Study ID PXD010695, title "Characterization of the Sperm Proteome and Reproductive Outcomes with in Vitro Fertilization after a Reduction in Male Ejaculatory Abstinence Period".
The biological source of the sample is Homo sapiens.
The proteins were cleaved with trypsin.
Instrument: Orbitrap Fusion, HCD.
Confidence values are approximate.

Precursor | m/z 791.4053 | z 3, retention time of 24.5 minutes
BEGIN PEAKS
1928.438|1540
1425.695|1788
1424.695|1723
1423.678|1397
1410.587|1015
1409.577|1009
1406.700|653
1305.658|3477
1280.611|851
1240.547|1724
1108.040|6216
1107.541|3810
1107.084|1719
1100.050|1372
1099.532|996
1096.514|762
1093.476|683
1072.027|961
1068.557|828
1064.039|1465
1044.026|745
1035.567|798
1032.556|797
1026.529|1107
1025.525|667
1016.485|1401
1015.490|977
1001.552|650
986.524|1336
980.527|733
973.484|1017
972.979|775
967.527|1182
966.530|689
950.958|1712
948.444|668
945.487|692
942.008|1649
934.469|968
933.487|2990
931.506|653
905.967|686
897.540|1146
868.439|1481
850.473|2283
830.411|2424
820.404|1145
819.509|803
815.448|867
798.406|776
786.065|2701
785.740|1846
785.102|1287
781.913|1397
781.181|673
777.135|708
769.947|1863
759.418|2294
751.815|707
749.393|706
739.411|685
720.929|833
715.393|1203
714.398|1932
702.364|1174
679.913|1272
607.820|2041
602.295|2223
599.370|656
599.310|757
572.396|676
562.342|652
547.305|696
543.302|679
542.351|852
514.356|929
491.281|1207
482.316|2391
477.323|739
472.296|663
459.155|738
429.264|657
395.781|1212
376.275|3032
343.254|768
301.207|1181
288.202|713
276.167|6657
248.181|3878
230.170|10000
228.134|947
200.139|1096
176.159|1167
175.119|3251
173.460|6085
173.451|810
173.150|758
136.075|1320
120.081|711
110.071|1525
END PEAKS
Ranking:
- (tmt)-LEGWC(cam)C(cam)QMDK(tmt)ETK(tmt) [fairly high, 90%]
PTMs: a TMT 6/10/11-plex tag on the N-terminus, carbamidomethylation on C5, carbamidomethylation on C6, a TMT 6/10/11-plex tag on K10 and a TMT 6/10/11-plex tag on K13; Calculated mass: 2371.1943 Da; Intensity explained: 17%; From protein: Disks large-associated protein 4 (DLGAP4, Q9Y2H0); Location: 818-830; Organism: Homo sapiens; Measured neutral mass: 2371.194 Da; Order taken from the database: G3-W4, C6-D9, K10-E11
Assigned peaks:
tag ion	230.170
y1	376.275
y4^2	482.316
y11^2	950.958
b4	715.393
y9-18^2	820.404
b9 13C	1410.587
b9	1409.577
b1	343.254
y2	477.323
y8^2	749.393
b11^2	948.444
b2	472.296